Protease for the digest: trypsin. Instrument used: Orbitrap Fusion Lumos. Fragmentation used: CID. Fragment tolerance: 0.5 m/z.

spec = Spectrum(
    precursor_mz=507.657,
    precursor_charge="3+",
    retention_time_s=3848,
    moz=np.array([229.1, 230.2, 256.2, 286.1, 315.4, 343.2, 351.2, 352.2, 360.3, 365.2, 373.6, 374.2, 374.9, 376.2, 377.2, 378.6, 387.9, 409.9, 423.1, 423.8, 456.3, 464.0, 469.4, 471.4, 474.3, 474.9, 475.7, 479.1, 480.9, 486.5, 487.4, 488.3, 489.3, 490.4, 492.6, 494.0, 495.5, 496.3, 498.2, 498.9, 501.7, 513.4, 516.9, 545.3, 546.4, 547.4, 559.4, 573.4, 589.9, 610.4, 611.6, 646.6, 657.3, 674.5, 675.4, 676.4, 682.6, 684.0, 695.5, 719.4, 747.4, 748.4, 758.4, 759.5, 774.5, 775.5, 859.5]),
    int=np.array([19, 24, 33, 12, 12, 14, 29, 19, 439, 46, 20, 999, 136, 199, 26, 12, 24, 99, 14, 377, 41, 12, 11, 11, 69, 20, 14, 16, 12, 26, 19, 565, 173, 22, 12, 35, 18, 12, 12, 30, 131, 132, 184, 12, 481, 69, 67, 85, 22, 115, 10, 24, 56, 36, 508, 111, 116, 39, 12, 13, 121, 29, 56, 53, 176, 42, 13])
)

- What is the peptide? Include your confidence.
  [TMT6plex]-LLGPHVEGLK[TMT6plex], 99%

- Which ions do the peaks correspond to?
  374.2  b5++
488.3  b7++
675.4  y4
546.4  y3
423.8  b6++
376.2  y1
516.9  b8++
774.5  y5
513.4  b3
501.7  precursor-H2O+++
747.4  b5
610.4  b4
676.4  y4 iso1
573.4  b9++
547.4  y3 iso1
657.3  y4-H2O
365.2  b5-H2O++
775.5  y5 iso1
748.4  b5 iso1
377.2  y1 iso1
589.9  y9++
611.6  b4 iso1

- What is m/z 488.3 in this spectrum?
  The peak at m/z 488.3 is b7++: the first 7 residues (LLGPHVE), charge 2+.

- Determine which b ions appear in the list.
  b3, b4, b5, b6, b7, b8 and b9.